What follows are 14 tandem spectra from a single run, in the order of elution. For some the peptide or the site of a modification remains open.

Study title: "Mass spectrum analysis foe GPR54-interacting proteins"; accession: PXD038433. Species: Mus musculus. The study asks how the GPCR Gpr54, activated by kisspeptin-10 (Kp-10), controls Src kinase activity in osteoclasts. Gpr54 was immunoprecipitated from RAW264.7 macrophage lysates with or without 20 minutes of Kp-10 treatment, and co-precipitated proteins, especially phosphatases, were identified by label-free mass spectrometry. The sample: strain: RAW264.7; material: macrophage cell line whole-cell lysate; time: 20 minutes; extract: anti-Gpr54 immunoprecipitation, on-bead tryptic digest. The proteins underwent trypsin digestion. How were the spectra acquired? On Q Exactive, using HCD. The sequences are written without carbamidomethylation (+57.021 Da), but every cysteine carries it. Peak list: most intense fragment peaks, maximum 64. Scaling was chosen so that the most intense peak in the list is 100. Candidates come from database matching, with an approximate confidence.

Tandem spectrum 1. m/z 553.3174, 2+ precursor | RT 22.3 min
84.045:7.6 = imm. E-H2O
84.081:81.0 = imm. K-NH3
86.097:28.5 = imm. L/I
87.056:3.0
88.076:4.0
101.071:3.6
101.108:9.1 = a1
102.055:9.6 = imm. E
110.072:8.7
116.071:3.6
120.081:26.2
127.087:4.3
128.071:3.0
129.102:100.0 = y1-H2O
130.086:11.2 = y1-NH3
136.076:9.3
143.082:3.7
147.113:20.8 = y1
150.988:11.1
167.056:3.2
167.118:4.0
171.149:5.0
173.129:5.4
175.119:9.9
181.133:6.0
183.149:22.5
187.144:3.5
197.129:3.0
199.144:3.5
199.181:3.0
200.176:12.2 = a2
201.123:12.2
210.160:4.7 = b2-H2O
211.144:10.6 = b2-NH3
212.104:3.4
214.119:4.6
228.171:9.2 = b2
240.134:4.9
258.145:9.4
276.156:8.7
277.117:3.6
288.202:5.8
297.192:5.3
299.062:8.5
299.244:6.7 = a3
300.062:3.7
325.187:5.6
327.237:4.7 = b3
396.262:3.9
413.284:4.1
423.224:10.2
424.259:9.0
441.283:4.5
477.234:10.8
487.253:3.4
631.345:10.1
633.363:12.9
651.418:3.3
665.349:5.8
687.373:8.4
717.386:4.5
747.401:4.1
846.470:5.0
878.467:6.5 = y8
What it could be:
1. KVVLEM(+31.99)GGLK (0.30)

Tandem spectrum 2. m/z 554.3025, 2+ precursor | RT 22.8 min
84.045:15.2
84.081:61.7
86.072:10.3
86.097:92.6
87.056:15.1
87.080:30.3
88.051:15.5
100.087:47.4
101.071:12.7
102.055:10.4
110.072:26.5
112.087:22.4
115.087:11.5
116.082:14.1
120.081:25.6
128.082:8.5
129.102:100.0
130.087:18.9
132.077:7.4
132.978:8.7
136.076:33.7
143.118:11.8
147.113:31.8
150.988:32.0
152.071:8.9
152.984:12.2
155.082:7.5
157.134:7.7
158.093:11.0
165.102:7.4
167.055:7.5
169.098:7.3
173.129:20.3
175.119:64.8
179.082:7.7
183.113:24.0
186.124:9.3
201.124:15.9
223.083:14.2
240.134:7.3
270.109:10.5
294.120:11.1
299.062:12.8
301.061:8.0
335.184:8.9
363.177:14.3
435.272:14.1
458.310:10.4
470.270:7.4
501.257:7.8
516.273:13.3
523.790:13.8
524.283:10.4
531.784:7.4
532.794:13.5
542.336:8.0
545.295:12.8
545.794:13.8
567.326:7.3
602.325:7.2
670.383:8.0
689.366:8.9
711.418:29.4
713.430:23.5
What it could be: unknown

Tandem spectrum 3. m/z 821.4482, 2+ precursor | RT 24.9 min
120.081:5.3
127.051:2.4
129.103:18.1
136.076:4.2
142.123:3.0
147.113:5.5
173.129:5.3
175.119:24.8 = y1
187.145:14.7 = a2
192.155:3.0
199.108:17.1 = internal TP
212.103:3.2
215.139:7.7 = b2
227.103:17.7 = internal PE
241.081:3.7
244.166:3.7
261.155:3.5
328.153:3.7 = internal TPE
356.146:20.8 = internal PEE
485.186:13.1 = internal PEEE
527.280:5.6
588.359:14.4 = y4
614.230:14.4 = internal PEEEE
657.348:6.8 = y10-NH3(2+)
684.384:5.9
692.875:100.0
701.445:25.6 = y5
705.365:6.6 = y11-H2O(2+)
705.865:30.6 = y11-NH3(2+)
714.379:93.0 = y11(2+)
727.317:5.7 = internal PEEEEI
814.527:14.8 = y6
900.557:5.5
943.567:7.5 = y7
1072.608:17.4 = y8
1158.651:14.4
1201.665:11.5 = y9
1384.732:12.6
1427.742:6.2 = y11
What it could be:
1. LTPEEEEILNK(+43.01)KR (0.55)
2. LTPEEEEILNKK(+43.01)R (0.30)

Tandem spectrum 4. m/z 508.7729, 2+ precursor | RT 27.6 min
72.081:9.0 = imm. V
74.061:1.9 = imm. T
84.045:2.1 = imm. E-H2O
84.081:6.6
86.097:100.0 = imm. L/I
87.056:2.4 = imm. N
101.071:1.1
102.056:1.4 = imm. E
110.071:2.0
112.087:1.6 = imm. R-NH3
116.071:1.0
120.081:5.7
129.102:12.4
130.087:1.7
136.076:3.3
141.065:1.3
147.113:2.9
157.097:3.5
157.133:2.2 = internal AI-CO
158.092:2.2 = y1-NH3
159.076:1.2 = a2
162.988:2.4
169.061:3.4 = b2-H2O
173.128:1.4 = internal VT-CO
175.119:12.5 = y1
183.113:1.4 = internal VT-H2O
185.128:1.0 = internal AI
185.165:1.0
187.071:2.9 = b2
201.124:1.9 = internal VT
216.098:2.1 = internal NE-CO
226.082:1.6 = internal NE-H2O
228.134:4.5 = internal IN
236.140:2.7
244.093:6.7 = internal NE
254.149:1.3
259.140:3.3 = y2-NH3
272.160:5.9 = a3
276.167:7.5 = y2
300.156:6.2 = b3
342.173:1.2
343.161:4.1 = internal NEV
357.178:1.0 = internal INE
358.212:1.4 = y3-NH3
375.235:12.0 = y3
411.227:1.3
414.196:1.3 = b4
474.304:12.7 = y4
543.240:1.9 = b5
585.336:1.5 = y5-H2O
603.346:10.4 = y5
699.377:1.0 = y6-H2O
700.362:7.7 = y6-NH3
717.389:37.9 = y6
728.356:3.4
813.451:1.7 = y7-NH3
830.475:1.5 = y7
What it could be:
1. (+27.99)-SAINEVVTR (0.90)

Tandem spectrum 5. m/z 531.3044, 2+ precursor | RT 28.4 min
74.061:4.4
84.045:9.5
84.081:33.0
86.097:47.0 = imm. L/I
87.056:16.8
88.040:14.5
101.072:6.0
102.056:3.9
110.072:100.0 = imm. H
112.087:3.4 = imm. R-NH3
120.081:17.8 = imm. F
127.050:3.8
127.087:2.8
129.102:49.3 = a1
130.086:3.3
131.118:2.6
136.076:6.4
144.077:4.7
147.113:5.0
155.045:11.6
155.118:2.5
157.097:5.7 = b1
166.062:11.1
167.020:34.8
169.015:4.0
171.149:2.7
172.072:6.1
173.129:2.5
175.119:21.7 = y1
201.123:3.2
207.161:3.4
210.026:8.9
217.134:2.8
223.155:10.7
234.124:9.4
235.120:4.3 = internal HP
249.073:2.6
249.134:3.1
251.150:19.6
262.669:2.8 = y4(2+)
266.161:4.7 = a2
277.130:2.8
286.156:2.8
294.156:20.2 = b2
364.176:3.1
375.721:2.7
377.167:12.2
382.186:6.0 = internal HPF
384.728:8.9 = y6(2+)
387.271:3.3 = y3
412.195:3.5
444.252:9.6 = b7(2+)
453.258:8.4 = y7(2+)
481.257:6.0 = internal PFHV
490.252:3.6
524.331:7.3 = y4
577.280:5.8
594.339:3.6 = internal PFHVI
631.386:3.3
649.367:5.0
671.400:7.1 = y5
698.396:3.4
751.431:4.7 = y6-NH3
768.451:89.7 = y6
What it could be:
1. (+43.01)-LHPFHVIR (0.80)

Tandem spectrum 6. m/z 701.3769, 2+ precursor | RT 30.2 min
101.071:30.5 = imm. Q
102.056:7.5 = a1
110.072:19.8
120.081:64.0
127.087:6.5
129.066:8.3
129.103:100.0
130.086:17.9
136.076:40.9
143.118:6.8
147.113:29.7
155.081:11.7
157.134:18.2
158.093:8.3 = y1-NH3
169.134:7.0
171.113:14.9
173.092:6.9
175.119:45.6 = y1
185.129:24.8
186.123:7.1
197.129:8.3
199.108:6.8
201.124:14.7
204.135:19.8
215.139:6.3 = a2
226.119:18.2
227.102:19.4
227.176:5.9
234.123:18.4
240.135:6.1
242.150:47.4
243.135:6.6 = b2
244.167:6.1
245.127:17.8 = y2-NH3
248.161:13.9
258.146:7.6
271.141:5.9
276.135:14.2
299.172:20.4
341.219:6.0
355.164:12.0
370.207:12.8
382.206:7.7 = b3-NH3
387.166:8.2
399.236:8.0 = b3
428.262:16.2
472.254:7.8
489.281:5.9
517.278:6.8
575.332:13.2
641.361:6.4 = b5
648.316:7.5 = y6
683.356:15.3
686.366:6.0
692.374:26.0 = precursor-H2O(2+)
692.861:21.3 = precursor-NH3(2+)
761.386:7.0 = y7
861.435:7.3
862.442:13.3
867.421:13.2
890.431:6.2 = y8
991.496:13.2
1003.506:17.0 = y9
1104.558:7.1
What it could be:
1. (+27.99)-TIRLELQGSNSR (0.65)

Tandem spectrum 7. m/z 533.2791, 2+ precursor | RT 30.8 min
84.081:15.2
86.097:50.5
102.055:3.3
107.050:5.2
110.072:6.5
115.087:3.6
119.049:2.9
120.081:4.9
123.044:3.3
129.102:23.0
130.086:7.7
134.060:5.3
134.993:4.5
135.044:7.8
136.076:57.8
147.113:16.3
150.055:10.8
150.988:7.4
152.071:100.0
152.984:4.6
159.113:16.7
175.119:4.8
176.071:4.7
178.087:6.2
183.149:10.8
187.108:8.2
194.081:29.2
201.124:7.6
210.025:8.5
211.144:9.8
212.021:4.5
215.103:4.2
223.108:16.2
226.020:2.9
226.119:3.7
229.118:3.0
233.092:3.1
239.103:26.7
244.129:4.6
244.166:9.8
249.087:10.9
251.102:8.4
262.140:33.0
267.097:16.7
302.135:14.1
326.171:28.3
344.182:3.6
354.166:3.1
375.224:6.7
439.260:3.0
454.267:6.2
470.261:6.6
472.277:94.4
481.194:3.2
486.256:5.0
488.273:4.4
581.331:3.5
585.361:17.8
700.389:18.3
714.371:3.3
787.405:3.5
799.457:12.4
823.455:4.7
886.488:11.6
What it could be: not identified

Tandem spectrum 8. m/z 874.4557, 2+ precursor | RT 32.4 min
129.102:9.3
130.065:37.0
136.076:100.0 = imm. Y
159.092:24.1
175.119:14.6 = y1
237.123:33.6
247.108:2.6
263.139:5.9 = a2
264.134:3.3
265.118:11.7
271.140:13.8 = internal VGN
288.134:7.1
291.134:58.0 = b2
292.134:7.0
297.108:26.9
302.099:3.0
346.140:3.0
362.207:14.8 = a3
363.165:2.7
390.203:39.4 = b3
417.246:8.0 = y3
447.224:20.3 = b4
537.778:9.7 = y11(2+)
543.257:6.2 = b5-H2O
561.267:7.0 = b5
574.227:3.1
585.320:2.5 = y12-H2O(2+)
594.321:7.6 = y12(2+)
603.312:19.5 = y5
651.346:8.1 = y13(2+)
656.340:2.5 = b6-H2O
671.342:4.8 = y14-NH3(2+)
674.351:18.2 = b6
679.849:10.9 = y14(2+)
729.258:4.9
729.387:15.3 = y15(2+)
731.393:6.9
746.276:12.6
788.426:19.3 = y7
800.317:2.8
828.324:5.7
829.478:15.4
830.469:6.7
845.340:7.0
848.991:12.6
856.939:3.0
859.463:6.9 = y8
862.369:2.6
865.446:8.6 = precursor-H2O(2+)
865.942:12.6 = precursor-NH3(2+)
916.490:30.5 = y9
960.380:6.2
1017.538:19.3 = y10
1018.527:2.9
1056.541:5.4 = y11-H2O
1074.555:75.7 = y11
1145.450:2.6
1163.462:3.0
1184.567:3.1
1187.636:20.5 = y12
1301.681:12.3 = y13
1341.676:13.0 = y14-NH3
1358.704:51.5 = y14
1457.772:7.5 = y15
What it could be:
1. (+27.99)-VYVGNLGTGAGKGELER (0.85)

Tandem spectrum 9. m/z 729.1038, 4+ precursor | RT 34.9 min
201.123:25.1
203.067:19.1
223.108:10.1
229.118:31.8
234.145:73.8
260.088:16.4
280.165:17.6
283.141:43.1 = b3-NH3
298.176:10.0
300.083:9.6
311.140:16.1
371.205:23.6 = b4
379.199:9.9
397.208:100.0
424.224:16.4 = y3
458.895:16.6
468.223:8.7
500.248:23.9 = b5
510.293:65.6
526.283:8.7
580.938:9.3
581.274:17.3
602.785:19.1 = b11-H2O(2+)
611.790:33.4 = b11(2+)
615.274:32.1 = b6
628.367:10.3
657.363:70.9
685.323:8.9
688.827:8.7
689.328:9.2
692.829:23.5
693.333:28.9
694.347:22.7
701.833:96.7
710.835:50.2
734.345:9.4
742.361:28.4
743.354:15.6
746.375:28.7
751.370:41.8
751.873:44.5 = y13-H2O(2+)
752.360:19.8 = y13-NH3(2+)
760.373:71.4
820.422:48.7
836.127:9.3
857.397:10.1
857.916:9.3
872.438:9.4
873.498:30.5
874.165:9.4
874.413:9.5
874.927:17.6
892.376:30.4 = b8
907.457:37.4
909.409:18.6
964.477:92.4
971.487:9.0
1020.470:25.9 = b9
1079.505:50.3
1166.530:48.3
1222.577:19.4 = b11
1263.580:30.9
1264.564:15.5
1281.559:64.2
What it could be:
1. NGKAEDNYKTTPAVLDSDGSYFLYNK with an M+3 precursor (0.85)

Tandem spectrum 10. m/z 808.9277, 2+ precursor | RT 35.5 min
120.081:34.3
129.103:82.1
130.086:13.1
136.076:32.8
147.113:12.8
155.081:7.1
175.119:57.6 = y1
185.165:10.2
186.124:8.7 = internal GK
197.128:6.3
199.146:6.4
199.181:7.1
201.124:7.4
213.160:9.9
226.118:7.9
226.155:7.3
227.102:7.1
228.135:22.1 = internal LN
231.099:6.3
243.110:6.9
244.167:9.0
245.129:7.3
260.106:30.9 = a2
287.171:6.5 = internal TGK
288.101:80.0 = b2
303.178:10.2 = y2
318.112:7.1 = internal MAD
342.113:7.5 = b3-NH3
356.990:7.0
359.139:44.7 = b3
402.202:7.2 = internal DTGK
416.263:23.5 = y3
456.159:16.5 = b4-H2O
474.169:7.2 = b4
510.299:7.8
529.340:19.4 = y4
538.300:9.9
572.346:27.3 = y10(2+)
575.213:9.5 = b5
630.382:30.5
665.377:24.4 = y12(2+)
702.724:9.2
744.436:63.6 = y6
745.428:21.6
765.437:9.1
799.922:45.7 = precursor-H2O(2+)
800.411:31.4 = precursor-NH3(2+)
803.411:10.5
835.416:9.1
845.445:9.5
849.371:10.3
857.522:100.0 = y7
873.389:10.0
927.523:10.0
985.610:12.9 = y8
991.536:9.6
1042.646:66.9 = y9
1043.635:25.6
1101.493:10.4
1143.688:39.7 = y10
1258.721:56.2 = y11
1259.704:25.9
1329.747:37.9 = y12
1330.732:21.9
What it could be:
1. (+27.99)-QMADTGKLNTLLQR (0.90)

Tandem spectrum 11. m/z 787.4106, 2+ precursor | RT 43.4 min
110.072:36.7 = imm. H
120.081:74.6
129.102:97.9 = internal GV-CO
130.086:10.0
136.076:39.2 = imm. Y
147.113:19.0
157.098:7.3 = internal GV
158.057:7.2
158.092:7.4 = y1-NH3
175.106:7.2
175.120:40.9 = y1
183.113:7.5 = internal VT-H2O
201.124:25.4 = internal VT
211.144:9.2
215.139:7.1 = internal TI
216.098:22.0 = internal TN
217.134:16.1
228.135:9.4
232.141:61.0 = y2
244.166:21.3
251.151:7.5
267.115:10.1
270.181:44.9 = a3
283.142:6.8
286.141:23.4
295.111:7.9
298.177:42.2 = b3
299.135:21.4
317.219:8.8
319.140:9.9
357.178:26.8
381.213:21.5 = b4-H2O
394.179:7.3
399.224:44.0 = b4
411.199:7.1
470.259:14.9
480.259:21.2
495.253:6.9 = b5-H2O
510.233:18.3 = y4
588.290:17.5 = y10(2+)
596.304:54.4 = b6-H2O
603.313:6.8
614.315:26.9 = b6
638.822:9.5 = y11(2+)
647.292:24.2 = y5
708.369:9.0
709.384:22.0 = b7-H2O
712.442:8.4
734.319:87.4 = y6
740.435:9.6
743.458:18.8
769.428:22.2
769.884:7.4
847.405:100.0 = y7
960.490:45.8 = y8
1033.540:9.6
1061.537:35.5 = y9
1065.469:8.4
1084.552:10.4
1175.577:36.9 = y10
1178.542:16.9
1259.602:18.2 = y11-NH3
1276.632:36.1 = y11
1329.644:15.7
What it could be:
1. (+27.99)-LGVTNTIISHYDGR (0.90)

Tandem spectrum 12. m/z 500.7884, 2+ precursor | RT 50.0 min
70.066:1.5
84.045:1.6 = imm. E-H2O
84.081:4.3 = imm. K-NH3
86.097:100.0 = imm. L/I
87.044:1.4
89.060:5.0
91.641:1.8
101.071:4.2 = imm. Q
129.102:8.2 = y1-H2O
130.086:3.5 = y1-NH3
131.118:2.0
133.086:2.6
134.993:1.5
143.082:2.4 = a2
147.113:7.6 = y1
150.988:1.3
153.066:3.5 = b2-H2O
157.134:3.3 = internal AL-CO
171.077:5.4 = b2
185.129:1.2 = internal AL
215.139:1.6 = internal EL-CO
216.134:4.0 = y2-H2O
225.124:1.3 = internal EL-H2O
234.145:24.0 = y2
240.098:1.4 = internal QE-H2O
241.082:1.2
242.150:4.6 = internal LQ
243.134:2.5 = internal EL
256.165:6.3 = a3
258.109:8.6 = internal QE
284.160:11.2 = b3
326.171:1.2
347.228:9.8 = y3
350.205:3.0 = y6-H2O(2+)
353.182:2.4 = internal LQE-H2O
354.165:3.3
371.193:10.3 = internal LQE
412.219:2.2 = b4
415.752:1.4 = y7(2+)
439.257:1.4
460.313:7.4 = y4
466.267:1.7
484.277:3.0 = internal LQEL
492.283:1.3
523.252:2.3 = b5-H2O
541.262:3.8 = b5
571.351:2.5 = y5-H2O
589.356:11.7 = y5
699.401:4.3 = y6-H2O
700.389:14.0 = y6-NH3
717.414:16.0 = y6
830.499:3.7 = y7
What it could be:
1. (+27.99)-AALQELLSK (0.85)

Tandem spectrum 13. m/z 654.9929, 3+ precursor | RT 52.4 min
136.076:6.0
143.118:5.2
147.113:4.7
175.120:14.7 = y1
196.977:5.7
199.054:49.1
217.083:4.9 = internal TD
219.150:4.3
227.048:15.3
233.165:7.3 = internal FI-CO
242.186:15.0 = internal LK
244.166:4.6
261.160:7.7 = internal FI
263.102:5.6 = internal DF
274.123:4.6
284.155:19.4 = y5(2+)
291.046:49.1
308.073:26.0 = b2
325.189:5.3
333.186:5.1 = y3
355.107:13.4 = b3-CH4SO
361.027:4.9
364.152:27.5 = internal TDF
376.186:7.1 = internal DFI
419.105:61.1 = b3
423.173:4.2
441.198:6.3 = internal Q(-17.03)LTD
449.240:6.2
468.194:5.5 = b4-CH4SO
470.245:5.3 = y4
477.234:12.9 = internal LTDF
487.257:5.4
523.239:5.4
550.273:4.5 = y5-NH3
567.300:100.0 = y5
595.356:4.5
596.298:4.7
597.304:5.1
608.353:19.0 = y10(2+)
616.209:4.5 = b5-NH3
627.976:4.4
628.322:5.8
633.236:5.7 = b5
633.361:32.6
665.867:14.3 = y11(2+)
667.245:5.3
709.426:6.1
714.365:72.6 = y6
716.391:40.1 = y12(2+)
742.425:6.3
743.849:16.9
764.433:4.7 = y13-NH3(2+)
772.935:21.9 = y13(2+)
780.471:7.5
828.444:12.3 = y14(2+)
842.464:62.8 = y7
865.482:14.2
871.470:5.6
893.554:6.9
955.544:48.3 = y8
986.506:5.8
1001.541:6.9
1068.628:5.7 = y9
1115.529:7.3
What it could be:
1. CM(+15.99)Q(-17.03)LTDFILKFPHSAR (0.90)

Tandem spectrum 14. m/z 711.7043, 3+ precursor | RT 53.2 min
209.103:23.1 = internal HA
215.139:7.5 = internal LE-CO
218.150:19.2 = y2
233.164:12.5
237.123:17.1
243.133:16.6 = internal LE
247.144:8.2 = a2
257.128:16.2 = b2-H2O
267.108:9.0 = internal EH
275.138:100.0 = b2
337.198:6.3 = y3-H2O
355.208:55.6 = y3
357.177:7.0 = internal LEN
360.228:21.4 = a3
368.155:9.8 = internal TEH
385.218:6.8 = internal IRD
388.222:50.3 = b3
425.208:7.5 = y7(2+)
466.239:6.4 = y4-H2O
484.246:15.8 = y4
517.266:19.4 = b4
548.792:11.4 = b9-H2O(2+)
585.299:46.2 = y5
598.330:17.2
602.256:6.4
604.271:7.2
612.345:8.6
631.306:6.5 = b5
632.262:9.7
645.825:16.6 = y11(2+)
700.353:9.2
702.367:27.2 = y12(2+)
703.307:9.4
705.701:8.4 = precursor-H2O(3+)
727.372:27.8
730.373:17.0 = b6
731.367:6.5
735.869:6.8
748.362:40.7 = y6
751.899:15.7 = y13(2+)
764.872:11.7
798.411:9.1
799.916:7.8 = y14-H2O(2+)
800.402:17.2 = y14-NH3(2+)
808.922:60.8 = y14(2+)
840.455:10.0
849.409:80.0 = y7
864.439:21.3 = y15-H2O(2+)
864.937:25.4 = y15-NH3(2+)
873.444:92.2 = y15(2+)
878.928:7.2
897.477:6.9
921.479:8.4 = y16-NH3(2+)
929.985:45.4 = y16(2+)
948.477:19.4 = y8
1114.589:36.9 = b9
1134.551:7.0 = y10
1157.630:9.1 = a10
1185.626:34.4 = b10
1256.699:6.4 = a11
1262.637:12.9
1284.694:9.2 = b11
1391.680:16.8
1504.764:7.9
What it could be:
1. (+27.99)-VFLENVIRDAVTYTEHAK (0.90)